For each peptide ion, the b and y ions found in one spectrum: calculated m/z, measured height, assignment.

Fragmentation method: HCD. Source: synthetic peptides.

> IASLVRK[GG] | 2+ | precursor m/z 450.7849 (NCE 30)
BEGIN PEAKS
(185.128, 27.0) "b2"
(261.156, 3.0) "y1"
(272.160, 5.0) "b3"
(358.724, 3.0) "y5²⁺"
(385.245, 3.0) "b4"
(394.243, 1.0) "y6²⁺"
(417.257, 6.0) "y2"
(516.325, 16.0) "y3"
(629.409, 10.0) "y4"
(716.441, 100.0) "y5"
(787.478, 57.0) "y6"
END PEAKS

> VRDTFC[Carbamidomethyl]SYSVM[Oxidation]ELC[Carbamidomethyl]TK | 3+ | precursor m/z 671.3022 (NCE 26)
BEGIN PEAKS
(147.113, 27.0) "y1"
(371.204, 6.0) "b3"
(390.179, 9.0) "b6²⁺"
(399.180, 21.0) "y6²⁺"
(408.191, 39.0) "y3"
(448.714, 21.0) "y7²⁺"
(492.230, 19.0) "y8²⁺"
(521.275, 32.0) "y4"
(558.743, 12.0) "b9²⁺"
(573.762, 8.0) "y9²⁺"
(619.320, 34.0) "b5"
(650.318, 81.0) "y5"
(779.350, 29.0) "b6"
(797.353, 100.0) "y6"
(866.383, 46.0) "b7"
(896.422, 43.0) "y7"
(983.454, 85.0) "y8"
(1029.446, 36.0) "b8"
(1116.478, 24.0) "b9"
(1215.546, 20.0) "b10"
END PEAKS

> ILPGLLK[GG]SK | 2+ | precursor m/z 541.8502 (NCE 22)
BEGIN PEAKS
(227.175, 11.0) "b2"
(428.766, 100.0) "y7²⁺"
(485.308, 2.0) "y8²⁺"
(589.367, 1.0) "y4"
(856.525, 17.0) "y7"
END PEAKS

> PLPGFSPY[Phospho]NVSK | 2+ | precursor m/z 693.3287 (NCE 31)
BEGIN PEAKS
(211.144, 14.0) "b2"
(234.145, 8.0) "y2"
(333.213, 1.0) "y3"
(394.173, 4.0) "y6²⁺"
(437.689, 2.0) "y7²⁺"
(447.256, 2.0) "y4"
(511.223, 1.0) "y8²⁺"
(512.287, 1.0) "b5"
(588.260, 100.0) "y10²⁺"
(644.802, 6.0) "y11²⁺"
(690.286, 2.0) "y5"
(787.339, 32.0) "y6"
(874.371, 25.0) "y7"
(1021.439, 8.0) "y8"
(1078.460, 17.0) "y9"
(1175.513, 35.0) "y10"
END PEAKS

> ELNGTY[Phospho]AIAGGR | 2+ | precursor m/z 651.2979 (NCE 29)
BEGIN PEAKS
(175.119, 11.0) "y1"
(232.140, 10.0) "y2"
(243.134, 23.0) "b2"
(289.162, 66.0) "y3"
(357.177, 5.0) "b3"
(360.199, 100.0) "y4"
(414.198, 3.0) "b4"
(444.702, 15.0) "y8²⁺"
(473.213, 18.0) "y9²⁺"
(473.283, 37.0) "y5"
(530.235, 33.0) "y10²⁺"
(544.320, 54.0) "y6"
(586.777, 3.0) "y11²⁺"
(787.350, 64.0) "y7"
(829.313, 3.0) "b7"
(888.398, 30.0) "y8"
(945.419, 73.0) "y9"
(1059.462, 37.0) "y10"
(1172.546, 2.0) "y11"
END PEAKS

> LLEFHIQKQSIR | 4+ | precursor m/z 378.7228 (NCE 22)
BEGIN PEAKS
(175.119, 3.0) "y1"
(227.175, 6.0) "b2"
(252.150, 2.0) "y4²⁺"
(288.203, 1.0) "y2"
(316.198, 3.0) "y5²⁺"
(337.199, 4.0) "b8³⁺"
(375.235, 10.0) "y3"
(380.227, 3.0) "y6²⁺"
(386.224, 9.0) "y9³⁺"
(429.239, 33.0) "y10³⁺"
(436.769, 9.0) "y7²⁺"
(466.933, 100.0) "y11³⁺"
(503.294, 9.0) "y4"
(505.299, 13.0) "y8²⁺"
(578.833, 37.0) "y9²⁺"
(631.389, 3.0) "y5"
(640.345, 1.0) "b5"
(643.354, 23.0) "y10²⁺"
(759.447, 2.0) "y6"
(872.531, 2.0) "y7"
END PEAKS